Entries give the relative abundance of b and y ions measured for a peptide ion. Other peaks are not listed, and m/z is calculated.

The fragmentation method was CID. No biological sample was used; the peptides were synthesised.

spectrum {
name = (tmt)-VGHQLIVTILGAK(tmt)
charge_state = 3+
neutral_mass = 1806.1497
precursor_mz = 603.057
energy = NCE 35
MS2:
- 376.276	15 "y1"
- 382.734	2 "b5^2+"
- 439.276	5 "b6^2+"
- 447.313	19 "y2"
- 488.811	7 "b7^2+"
- 504.334	70 "y3"
- 539.335	12 "b8^2+"
- 617.418	25 "y4"
- 652.419	100 "b10^2+"
- 680.929	48 "b11^2+"
- 716.448	28 "b12^2+"
- 730.502	2 "y5"
- 831.550	2 "y6"
}

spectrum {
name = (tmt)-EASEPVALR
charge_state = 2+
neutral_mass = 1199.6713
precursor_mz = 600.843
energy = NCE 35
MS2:
- 175.119	5 "y1"
- 229.658	2 "y4^2+"
- 288.203	2 "y2"
- 342.706	7 "y6^2+"
- 359.213	23 "b1"
- 421.740	5 "y8^2+"
- 430.250	12 "b2"
- 458.309	1 "y4"
- 517.282	13 "b3"
- 555.361	100 "y5"
- 646.325	91 "b4"
- 684.404	4 "y6"
- 743.377	4 "b5"
- 771.436	15 "y7"
- 842.446	58 "b6"
- 913.483	37 "b7"
- 1026.567	21 "b8"
}

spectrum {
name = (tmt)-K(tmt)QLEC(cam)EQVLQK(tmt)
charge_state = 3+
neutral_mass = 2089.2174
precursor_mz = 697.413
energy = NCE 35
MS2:
- 294.218	2 "b1^2+"
- 358.747	6 "y4^2+"
- 376.276	33 "y1"
- 414.789	9 "b3^2+"
- 479.310	33 "b4^2+"
- 487.298	14 "y6^2+"
- 504.334	59 "y2"
- 559.326	18 "b5^2+"
- 587.428	3 "b1"
- 617.418	95 "y3"
- 623.847	58 "b6^2+"
- 631.834	3 "y8^2+"
- 687.876	78 "b7^2+"
- 715.487	7 "b2"
- 716.487	30 "y4"
- 737.410	100 "b8^2+"
- 793.952	79 "b9^2+"
- 828.571	4 "b3"
- 844.545	17 "y5"
- 857.982	36 "b10^2+"
- 957.613	11 "b4"
- 973.588	6 "y6"
- 1117.644	1 "b5"
- 1133.619	9 "y7"
- 1246.687	4 "b6"
- 1262.661	2 "y8"
- 1374.745	2 "b7"
- 1375.745	3 "y9"
- 1473.814	2 "b8"
- 1586.898	1 "b9"
}

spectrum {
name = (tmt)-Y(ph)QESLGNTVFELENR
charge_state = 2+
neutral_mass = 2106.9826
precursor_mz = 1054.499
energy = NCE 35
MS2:
- 418.204	11 "y3"
- 453.738	1 "y7^2+"
- 473.200	37 "b1"
- 531.289	43 "y4"
- 561.283	2 "y9^2+"
- 589.794	1 "y10^2+"
- 601.258	21 "b2"
- 646.336	1 "y11^2+"
- 660.331	26 "y5"
- 689.852	5 "y12^2+"
- 730.301	54 "b3"
- 754.373	3 "y13^2+"
- 807.400	100 "y6"
- 817.333	26 "b4"
- 818.402	7 "y14^2+"
- 906.468	35 "y7"
- 930.417	45 "b5"
- 987.439	38 "b6"
- 1007.516	58 "y8"
- 1101.482	40 "b7"
- 1121.559	22 "y9"
- 1178.580	88 "y10"
- 1202.529	8 "b8"
- 1291.664	29 "y11"
- 1301.598	17 "b9"
- 1378.696	64 "y12"
- 1448.666	34 "b10"
- 1507.739	15 "y13"
- 1577.709	40 "b11"
- 1635.797	11 "y14"
- 1690.793	22 "b12"
- 1819.835	24 "b13"
- 1933.878	22 "b14"
}

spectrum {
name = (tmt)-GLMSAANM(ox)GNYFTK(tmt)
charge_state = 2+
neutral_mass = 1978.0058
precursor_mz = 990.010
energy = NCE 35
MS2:
- 376.276	2 "y1"
- 531.316	1 "b3"
- 618.348	1 "b4"
- 624.392	1 "y3"
- 689.385	2 "b5"
- 760.422	2 "b6"
- 874.465	1 "b7"
- 901.498	2 "y5"
- 958.520	100 "y6"
}

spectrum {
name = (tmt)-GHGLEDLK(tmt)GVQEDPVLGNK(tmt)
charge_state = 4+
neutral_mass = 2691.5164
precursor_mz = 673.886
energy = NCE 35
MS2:
- 330.716	3 "y4^2+"
- 376.276	3 "y1"
- 419.716	3 "b6^2+"
- 428.776	9 "y6^2+"
- 436.927	2 "b8^3+"
- 455.935	3 "b9^3+"
- 488.957	3 "b10^3+"
- 490.319	11 "y2"
- 531.644	6 "b11^3+"
- 547.340	45 "y3"
- 574.658	4 "b12^3+"
- 613.000	47 "b13^3+"
- 614.840	1 "y9^2+"
- 645.351	29 "b14^3+"
- 654.887	5 "b8^2+"
- 660.424	12 "y4"
- 678.374	33 "b15^3+"
- 683.398	1 "b9^2+"
- 716.068	100 "b16^3+"
- 732.932	15 "b10^2+"
- 735.076	34 "b17^3+"
- 759.493	2 "y5"
- 773.090	7 "b18^3+"
- 796.962	6 "b11^2+"
- 838.426	1 "b6"
- 856.545	4 "y6"
- 861.483	6 "b12^2+"
- 918.996	40 "b13^2+"
- 1017.057	19 "b15^2+"
}

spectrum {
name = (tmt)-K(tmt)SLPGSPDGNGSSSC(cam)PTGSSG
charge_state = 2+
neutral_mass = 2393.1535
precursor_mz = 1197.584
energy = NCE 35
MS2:
- 505.225	21 "y6"
- 587.428	19 "b1"
- 665.256	8 "y7"
- 674.460	24 "b2"
- 706.401	2 "b10^2+"
- 734.912	3 "b11^2+"
- 752.288	2 "y8"
- 778.428	4 "b12^2+"
- 787.544	67 "b3"
- 821.944	5 "b13^2+"
- 839.320	3 "y9"
- 865.460	4 "b14^2+"
- 884.597	2 "b4"
- 926.352	3 "y10"
- 941.618	11 "b5"
- 945.475	27 "b15^2+"
- 983.373	5 "y11"
- 994.001	2 "b16^2+"
- 1028.651	42 "b6"
- 1044.525	13 "b17^2+"
- 1073.036	14 "b18^2+"
- 1097.416	2 "y12"
- 1116.552	23 "b19^2+"
- 1125.703	1 "b7"
- 1154.438	35 "y13"
- 1160.068	14 "b20^2+"
- 1240.730	100 "b8"
- 1297.752	4 "b9"
- 1366.518	22 "y15"
- 1411.795	15 "b10"
- 1453.550	3 "y16"
- 1468.816	6 "b11"
- 1510.571	2 "y17"
- 1555.848	7 "b12"
- 1607.624	38 "y18"
- 1642.880	5 "b13"
- 1720.708	2 "y19"
- 1729.912	7 "b14"
- 1807.740	2 "y20"
- 1889.943	11 "b15"
}

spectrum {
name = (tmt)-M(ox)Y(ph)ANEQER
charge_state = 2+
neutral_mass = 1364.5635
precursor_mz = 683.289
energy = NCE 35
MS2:
- 304.162	24 "y2"
- 377.206	12 "b1"
- 432.220	100 "y3"
- 561.263	30 "y4"
- 620.235	28 "b2"
- 675.306	60 "y5"
- 691.272	12 "b3"
- 746.343	18 "y6"
- 805.315	35 "b4"
- 934.358	72 "b5"
- 989.372	29 "y7"
- 1062.417	31 "b6"
- 1191.459	51 "b7"
}